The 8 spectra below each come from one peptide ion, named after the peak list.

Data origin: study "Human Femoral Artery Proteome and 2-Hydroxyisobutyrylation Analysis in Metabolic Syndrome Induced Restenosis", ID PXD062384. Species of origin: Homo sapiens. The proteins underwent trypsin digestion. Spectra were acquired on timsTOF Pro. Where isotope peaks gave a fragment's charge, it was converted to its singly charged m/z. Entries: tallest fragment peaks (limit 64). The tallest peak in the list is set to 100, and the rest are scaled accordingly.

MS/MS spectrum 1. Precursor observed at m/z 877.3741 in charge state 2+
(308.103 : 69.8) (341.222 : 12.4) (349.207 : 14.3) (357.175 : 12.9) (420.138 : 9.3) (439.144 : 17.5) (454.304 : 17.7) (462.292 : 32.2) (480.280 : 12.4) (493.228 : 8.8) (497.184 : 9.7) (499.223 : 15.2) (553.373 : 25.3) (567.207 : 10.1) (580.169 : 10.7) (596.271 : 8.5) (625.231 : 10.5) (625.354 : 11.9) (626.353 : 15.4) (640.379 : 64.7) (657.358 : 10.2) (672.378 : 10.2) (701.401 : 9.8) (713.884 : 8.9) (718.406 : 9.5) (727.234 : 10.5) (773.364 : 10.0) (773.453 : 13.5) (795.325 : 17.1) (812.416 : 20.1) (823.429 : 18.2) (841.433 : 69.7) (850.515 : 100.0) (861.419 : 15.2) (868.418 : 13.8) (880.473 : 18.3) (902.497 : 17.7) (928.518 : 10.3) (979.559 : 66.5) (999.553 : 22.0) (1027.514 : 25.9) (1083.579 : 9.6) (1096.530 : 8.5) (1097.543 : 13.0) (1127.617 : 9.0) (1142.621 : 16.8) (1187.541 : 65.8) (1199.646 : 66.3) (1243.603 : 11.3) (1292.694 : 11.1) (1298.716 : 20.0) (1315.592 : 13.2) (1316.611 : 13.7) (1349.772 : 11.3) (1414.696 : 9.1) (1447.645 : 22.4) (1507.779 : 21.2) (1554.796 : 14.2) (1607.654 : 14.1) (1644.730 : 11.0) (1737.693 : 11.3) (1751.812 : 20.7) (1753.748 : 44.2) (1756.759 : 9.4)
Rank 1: FC(cam)MQC(cam)WSEYLTTK (prob. 0.99)
Modified residues: carbamidomethylation on C2 and carbamidomethylation on C5
Matched intensity: 35%
Species: Homo sapiens
Fragment ions: b(2) 308.10 | y(7) 841.43 | y(9) 1187.54 | prec 1753.75 | y(4) 462.29 | y(8) 1027.51 | y(7)-H2O 823.43 | b(3) 439.14 | y(12)-NH3²⁺ 795.33 | y(3) 349.21 | b(12) 1607.65 | y(10) 1315.59 | y(5) 625.35 | C(cam)MQC(cam) internal 580.17 | b(5) 727.23 | b(4) 567.21 | C(cam)MQ internal 420.14 | SEYL internal 493.23

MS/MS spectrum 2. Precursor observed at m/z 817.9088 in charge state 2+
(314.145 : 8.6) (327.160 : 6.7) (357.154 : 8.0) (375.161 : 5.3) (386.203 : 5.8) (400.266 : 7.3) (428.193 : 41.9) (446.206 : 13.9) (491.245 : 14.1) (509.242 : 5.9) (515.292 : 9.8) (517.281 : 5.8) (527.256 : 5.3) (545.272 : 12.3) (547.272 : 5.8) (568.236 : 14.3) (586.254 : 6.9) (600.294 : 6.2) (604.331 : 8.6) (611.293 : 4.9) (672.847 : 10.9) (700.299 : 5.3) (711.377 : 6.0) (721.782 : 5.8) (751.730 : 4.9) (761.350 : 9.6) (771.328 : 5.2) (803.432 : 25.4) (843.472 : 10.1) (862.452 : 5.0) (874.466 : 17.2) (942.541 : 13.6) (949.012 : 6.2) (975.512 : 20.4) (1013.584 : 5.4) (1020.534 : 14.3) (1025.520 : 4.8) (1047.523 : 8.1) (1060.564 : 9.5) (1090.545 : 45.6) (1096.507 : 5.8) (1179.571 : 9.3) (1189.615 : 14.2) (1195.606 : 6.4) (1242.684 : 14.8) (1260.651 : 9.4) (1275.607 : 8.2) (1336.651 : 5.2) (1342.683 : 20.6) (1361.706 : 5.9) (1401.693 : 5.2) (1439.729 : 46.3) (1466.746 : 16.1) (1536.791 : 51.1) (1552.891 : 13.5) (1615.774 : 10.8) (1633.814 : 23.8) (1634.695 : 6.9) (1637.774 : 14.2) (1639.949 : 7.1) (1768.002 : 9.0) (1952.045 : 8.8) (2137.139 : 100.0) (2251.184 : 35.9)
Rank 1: SWTAVDTAAQISEQK (prob. 0.90)
Modified residues: none
Matched intensity: 32%
Species: Homo sapiens
Fragment ions: y(10) 1090.55 | b(4)-H2O 428.19 | y(7) 803.43 | y(9) 975.51 | y(8) 874.47 | y(11) 1189.62 | y(4) 491.25 | b(4) 446.21 | b(5) 545.27 | y(13)-NH3²⁺ 672.85 | b(7) 761.35 | y(12) 1260.65 | y(5) 604.33 | b(3)-H2O 357.15 | y(13) 1361.71 | a(5) 517.28 | y(3)-H2O 386.20 | b(5)-H2O 527.26 | b(3) 375.16

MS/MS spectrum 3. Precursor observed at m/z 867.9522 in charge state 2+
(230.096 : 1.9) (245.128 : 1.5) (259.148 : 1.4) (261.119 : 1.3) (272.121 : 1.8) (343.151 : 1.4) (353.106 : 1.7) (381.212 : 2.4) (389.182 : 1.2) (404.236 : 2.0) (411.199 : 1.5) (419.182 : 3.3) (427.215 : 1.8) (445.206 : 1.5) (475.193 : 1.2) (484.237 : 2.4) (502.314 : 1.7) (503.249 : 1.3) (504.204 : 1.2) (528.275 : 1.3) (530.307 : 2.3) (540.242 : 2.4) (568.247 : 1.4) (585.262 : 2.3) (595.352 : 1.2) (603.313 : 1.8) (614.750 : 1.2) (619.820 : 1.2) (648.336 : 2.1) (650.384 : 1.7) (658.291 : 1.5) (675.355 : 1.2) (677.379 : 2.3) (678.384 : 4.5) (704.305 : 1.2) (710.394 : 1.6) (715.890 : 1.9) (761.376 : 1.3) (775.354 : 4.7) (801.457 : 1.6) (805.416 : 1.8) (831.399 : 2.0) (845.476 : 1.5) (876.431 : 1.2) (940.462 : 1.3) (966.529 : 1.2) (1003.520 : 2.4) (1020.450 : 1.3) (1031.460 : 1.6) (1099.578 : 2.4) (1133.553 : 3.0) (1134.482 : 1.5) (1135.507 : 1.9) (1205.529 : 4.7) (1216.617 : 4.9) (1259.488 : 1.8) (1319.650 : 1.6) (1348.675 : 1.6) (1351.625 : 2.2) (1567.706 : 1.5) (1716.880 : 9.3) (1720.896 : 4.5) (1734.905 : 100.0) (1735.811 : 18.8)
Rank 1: RIPYFPANQEMLQK (prob. 0.90)
Modified residues: none
Matched intensity: 48%
Species: Homo sapiens
Fragment ions: prec 1734.91 | b(10) 1216.62 | b(4) 530.31 | b(5) 677.38 | y(11)-NH3 1351.63 | y(5) 648.34 | y(10)²⁺ 603.31 | a(4) 502.31 | b(7) 845.48

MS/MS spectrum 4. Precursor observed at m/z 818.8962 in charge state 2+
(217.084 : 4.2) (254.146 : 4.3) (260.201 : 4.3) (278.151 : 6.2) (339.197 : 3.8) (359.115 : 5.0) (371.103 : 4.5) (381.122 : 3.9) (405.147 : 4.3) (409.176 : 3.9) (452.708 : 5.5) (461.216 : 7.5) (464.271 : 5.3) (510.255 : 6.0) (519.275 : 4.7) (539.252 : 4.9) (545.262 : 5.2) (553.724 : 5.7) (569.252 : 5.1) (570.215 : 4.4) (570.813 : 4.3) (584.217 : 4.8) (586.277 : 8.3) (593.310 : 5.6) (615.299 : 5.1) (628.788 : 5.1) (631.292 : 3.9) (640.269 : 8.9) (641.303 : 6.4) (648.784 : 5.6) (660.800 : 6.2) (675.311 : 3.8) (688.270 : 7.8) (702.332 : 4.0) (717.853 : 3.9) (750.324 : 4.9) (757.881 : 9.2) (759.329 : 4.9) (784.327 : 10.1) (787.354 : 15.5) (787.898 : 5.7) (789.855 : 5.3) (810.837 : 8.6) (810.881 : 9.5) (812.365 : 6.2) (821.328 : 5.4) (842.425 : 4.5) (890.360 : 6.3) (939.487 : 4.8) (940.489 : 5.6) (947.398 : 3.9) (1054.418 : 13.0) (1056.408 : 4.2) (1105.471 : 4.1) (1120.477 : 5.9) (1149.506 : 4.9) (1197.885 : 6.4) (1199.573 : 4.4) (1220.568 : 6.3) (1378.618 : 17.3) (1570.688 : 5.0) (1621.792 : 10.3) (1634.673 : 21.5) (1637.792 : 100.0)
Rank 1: NPDGDAKPWC(cam)HVLK (prob. 0.90)
Modified residues: carbamidomethylation on C10
Matched intensity: 5%
Species: Homo sapiens
Fragment ions: y(7) M+1 940.49 | y(7) 939.49 | y(6) 842.43 | b(6) 570.22 | y(2) 260.20

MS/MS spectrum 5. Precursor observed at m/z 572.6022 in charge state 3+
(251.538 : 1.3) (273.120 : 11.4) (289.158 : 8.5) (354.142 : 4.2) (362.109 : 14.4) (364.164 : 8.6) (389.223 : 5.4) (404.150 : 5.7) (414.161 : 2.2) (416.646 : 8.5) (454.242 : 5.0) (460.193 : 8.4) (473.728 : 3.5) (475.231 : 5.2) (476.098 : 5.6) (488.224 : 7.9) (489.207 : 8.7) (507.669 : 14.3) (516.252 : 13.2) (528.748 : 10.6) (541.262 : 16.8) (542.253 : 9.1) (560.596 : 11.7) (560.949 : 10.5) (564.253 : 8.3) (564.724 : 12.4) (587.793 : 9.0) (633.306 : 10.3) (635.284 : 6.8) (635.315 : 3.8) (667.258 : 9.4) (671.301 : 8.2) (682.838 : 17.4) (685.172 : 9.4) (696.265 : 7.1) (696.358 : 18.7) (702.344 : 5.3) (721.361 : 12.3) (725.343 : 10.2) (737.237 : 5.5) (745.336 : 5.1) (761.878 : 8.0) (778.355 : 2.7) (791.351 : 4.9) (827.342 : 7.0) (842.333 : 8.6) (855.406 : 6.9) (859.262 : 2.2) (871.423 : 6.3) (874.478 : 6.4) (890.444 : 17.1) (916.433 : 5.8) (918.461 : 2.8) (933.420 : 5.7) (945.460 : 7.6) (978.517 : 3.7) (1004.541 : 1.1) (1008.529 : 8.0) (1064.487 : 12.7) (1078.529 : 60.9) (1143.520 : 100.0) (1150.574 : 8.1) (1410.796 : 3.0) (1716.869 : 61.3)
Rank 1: EHSPDEFIKDEQNK (prob. 0.90)
Modified residues: none
Matched intensity: 8%
Species: Homo sapiens
Fragment ions: y(10)²⁺ 633.31 | y(12)²⁺ 725.34 | b(9)²⁺ 542.25 | b(7) 842.33 | y(9) 1150.57 | y(7) 874.48 | b(3) 354.14

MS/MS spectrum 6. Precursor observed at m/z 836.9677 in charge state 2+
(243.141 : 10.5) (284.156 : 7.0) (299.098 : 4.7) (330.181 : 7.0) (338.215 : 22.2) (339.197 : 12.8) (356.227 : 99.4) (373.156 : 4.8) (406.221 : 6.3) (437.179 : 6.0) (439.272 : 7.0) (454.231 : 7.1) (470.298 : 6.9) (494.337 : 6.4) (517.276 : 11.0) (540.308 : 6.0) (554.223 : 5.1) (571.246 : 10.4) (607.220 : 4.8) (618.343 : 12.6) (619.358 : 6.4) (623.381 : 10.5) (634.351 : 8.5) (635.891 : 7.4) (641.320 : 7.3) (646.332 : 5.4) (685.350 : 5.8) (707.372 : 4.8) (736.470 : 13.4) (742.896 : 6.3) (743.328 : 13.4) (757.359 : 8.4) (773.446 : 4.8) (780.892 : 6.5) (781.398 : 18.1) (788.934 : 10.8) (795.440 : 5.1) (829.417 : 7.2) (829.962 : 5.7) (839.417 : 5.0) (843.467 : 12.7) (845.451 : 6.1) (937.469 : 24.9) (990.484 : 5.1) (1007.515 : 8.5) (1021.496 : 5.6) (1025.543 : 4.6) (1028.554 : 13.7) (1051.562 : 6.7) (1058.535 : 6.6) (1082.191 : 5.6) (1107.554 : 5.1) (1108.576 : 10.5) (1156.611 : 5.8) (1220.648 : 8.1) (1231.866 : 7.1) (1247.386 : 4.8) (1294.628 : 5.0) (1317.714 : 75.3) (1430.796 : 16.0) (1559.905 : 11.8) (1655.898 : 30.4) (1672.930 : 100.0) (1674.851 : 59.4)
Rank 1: NKLPGLITSMETIGAK (prob. 0.90)
Modified residues: none
Matched intensity: 50%
Species: Homo sapiens
Fragment ions: prec 1672.93 | b(3) 356.23 | y(13) 1317.71 | y(9) 937.47 | b(3)-H2O 338.22 | y(14) 1430.80 | b(7) 736.47 | b(3)-NH3 339.20 | y(6) 618.34 | y(10)-NH3²⁺ 517.28 | b(2) 243.14 | b(6) 623.38 | b(12)-H2O²⁺ 634.35 | y(12) 1220.65

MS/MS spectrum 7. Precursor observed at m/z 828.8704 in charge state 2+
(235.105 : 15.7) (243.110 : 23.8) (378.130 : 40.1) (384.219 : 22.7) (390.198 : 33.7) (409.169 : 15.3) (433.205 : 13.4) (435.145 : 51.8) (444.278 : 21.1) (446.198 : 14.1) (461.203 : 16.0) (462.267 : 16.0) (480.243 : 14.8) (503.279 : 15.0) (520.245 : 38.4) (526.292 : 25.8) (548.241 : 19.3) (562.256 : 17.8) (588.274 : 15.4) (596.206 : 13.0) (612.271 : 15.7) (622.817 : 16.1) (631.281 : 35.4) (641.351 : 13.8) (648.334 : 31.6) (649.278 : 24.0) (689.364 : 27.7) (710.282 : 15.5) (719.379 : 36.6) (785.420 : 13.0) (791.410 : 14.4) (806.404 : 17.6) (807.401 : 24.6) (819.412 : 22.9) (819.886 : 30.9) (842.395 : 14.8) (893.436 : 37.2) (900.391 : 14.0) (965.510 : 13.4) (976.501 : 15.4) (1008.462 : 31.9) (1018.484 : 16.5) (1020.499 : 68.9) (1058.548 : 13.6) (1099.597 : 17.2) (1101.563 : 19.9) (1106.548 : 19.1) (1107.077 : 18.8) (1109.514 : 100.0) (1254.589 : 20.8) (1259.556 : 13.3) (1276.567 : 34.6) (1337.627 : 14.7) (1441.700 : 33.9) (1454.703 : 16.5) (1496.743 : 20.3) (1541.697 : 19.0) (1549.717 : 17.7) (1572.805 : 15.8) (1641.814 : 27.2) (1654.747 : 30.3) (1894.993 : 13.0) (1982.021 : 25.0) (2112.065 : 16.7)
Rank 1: DFDGLTDSSAGELSSR (prob. 0.99)
Modified residues: none
Matched intensity: 34%
Species: Homo sapiens
Fragment ions: y(11) 1109.51 | b(4) 435.15 | b(3) 378.13 | a(5) 520.25 | y(9) 893.44 | y(7) 719.38 | b(6)-H2O 631.28 | y(10) 1008.46 | y(6) 648.33 | b(6) 649.28 | b(5) 548.24 | y(15) 1541.70 | y(8) 806.40 | y(4) 462.27 | a(2) 235.11

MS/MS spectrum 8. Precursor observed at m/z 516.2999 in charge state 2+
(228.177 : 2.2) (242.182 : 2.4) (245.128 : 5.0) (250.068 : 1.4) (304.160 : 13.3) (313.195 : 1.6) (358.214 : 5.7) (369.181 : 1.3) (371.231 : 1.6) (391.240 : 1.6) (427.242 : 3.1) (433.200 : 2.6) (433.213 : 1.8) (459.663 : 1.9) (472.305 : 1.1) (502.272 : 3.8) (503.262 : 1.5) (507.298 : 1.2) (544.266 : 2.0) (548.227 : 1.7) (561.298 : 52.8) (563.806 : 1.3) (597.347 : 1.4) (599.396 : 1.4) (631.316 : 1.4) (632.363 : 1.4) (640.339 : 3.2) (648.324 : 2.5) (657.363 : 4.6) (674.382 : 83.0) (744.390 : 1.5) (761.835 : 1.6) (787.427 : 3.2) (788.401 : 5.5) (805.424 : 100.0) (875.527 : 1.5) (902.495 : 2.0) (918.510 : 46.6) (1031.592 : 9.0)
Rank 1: ILMLKEER (prob. 0.99)
Modified residues: none
Matched intensity: 88%
Species: Homo sapiens
Fragment ions: y(6) 805.42 | y(5) 674.38 | y(4) 561.30 | y(7) 918.51 | y(2) 304.16 | prec 1031.59 | b(3) 358.21 | y(6)-NH3 788.40 | y(5)-NH3 657.36 | MLKE internal 502.27 | y(6)-H2O 787.43 | y(3) 433.20 | y(4)-NH3 544.27 | LKE internal 371.23 | b(5) 599.40 | prec-H2O²⁺ 507.30